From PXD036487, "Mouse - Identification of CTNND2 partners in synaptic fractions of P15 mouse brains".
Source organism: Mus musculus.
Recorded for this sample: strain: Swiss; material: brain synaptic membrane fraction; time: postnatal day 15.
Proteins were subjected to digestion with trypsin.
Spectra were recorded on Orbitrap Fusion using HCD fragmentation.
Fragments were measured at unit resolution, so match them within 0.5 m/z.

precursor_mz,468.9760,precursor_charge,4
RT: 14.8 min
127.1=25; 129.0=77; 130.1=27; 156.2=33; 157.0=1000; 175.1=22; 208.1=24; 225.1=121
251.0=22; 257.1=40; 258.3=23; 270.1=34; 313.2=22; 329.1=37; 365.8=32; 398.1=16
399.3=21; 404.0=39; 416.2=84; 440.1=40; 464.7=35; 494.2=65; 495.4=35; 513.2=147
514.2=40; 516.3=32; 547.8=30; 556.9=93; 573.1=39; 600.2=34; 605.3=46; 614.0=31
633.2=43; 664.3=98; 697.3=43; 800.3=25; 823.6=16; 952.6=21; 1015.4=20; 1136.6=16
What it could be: {"SHPGDLGPPSKDGDPSGPR": "firm"}
Precursor mass error: -0.7 ppm | Backbone bonds with an ion: 10 of 18 | Source protein: Microtubule-associated serine/threonine-protein kinase 1 (Mast1, Q9R1L5) | Species: Mus musculus | Precursor neutral mass: 1871.875 Da | Order not fixed by the main ion series: S1-H2, P3-D5, L6-G7, S10-K11, D12-D14, G17-P18
Peak labels:
157.0: y1-H2O
175.1: y1
225.1: b2
257.1: y5++
329.1: y3
399.3: y4-NH3
416.2: y4
494.2: b5
513.2: y5
514.2: y5 M+1
547.8: y11-H2O++
556.9: y11++
605.3: y12++
664.3: b7
800.3: y8
1015.4: y10